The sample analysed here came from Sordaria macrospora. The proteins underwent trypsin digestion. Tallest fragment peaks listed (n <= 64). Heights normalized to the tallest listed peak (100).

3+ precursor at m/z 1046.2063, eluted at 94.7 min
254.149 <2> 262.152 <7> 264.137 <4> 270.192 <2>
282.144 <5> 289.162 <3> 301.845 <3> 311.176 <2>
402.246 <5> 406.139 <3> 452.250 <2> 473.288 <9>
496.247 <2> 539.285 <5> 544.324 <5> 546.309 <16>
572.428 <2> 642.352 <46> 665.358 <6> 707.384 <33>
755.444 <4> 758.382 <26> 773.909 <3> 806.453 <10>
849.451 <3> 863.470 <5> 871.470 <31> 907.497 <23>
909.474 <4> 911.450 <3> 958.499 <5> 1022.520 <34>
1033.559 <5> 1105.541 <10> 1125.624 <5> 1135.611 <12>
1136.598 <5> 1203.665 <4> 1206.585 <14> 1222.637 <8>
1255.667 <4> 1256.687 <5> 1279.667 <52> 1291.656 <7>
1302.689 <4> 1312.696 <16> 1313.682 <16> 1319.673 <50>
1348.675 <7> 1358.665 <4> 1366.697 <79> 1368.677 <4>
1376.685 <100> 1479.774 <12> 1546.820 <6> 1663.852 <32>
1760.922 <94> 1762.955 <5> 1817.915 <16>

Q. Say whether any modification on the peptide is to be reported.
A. Yes. The peptide carries the following: oxidation on M9.

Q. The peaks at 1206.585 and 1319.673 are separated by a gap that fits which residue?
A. Gap: 113.088 | Match: leucine or isoleucine (L/I) | Residue mass: 113.084

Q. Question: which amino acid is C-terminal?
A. R = arginine.

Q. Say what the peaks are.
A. 289.162 [y2]; 402.246 [y3]; 473.288 [y4]; 544.324 [y5]; 707.384 [y6]; 806.453 [y7]; 907.497 [y8]; 1022.520 [y9]; 1135.611 [y10]; 1222.637 [y11]; 1279.667 [y12]; 1366.697 [y13]; 1479.774 [y14]; 1663.852 [y16]; 1760.922 [y17]; 909.474 [y18++]; 270.192 [b2]; 546.309 [b4]; 758.382 [b6]; 871.470 [b7]; 958.499 [b8]; 1105.541 [b9]; 1206.585 [b10]; 1319.673 [b11]; 1376.685 [b12]; 1348.675 [y13-H2O]; 1255.667 [b11-CH4SO]; 1312.696 [b12-CH4SO]; 1358.665 [b12-H2O]; 264.137 [internal PPS-H2O]; 282.144 [internal PPS]; 539.285 [internal PPSLSG]

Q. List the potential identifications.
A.
#1 LRFEPDISM(ox)TLGPPSLSGSLDTVYAALNR - 99%

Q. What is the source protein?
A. LAA1-like C-terminal TPR repeats domain-containing protein (SMACR_01948, A0A8S8ZKV3), residues 1526 to 1554.

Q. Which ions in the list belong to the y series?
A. y2, y3, y4, y5, y6, y7, y8, y9, y10, y11, y12, y13, y14, y16, y17 and y18.